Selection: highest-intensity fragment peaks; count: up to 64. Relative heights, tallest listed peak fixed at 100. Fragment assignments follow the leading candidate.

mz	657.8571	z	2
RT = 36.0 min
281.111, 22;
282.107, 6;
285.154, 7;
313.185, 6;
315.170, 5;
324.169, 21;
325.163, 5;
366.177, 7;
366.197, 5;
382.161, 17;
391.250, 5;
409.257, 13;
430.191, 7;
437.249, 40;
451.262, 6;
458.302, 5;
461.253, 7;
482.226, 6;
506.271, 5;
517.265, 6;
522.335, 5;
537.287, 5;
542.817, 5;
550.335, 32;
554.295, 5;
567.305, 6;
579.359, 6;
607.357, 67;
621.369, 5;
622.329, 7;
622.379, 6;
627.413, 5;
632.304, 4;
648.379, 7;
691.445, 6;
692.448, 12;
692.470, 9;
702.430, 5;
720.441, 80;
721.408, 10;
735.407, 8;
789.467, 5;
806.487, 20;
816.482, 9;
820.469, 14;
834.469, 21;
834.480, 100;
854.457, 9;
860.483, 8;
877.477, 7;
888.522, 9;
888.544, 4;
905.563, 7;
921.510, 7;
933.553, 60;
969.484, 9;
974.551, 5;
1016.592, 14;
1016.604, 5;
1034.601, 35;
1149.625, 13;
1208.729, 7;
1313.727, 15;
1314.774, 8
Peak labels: 281.111 -> y2 | 285.154 -> internal-GIN | 324.169 -> b3 | 382.161 -> y3 | 409.257 -> a4 | 430.191 -> internal-NVTD | 437.249 -> b4 | 550.335 -> b5 | 579.359 -> a6 | 607.357 -> b6 | 692.448 -> a7 | 702.430 -> b7-H2O | 720.441 -> b7 | 806.487 -> a8 | 834.480 -> b8 | 905.563 -> a9 | 933.553 -> b9 | 1016.592 -> b10-H2O | 1034.601 -> b10 | 1149.625 -> b11
Candidates:
* VSHLLGINVTDF (near certain)
PTMs: none | Elemental formula: C60H95N15O18 | Precursor mass error: +1.3 ppm | Cleavages seen: 9 of 11 | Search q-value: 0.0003 | Taxon: Mus musculus | Termini: one end was not made by the enzyme | Order not shown by the fragments: V1-H3

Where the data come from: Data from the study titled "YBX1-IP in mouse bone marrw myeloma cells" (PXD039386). The material is from Mus musculus. Conditions of this sample: material: bone marrow myeloma cells; treatment: immunoprecipitation with anti-YBX1 antibody; extract: YBX1 immunoprecipitate, in-gel trypsin digest. The digest was prepared with trypsin. Tandem mass spectra were obtained on Q Exactive HF by means of CID fragmentation.